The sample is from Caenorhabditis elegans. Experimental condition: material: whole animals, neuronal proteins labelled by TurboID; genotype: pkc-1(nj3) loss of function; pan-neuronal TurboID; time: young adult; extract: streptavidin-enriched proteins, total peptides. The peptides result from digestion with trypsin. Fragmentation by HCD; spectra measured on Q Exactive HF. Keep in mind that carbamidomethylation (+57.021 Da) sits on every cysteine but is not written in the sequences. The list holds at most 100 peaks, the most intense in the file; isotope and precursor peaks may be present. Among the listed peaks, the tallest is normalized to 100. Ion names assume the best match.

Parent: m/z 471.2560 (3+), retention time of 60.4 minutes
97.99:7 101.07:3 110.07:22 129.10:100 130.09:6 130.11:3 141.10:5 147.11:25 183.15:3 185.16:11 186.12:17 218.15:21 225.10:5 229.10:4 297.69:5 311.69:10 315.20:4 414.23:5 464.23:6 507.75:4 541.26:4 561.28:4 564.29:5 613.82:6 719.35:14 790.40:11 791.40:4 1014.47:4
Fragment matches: 147.11 (y1); 218.15 (y2); 561.28 (y5); 719.35 (y7); 790.40 (y8); 464.23 (y9^2); 1014.47 (y10); 507.75 (y10^2); 564.29 (y11^2); 613.82 (y12^2); 186.12 (b2); 311.69 (b6^2); 541.26 (b11^2); 129.10 (y1-H2O); 130.09 (y1-NH3); 225.10 (SH internal); 110.07 (imm(H)); 130.11 (y1-H2O 13C); 791.40 (y8 13C)
Ranked matches:
  GKVISHASADDIAK (prob. 99%)
Elemental formula: C60H102N18O21
Monoisotopic mass: 1410.7467 Da
Matched intensity: 85%
Bonds covered: 10 of 13
Taxon: Caenorhabditis elegans
Stretches of unproven order: G1-K2, S8-A9